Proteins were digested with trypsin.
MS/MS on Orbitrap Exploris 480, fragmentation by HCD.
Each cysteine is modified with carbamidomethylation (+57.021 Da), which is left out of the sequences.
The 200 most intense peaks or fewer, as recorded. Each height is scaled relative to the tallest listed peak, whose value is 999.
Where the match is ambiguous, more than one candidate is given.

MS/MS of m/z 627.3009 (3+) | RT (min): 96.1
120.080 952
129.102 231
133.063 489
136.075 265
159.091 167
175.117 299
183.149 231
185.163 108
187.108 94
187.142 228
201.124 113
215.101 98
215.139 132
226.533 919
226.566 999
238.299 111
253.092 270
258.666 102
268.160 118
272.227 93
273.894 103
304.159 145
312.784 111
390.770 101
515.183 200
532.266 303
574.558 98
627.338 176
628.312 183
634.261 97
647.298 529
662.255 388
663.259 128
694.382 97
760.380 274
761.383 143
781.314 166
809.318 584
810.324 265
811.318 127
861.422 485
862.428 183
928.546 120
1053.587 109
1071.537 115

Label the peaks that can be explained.
y1 +R 175.117, y2 +E 304.159, y4 +VE 532.266, y5 +D 647.298, y6 +I 760.380, y7 +T 861.422, b2 +DH 253.092, b4 +FD 515.183, b5 +F 662.255, b6 +F 809.318, a5 634.261, internal DV-CO 187.108, internal LT-CO 187.142, internal DV 215.101, internal LT 215.139, F immonium 120.080, b5+i 663.259, y6+i 761.383, b6+i 810.324, y7+i 862.428

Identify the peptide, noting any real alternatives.
1. DHFDFFPLTIDVEER - 0.99

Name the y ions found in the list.
y1, y2, y4, y5, y6 and y7.

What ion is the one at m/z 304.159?
What appears at m/z 304.159 is y2, namely the last 2 residues (ER), charge 1+.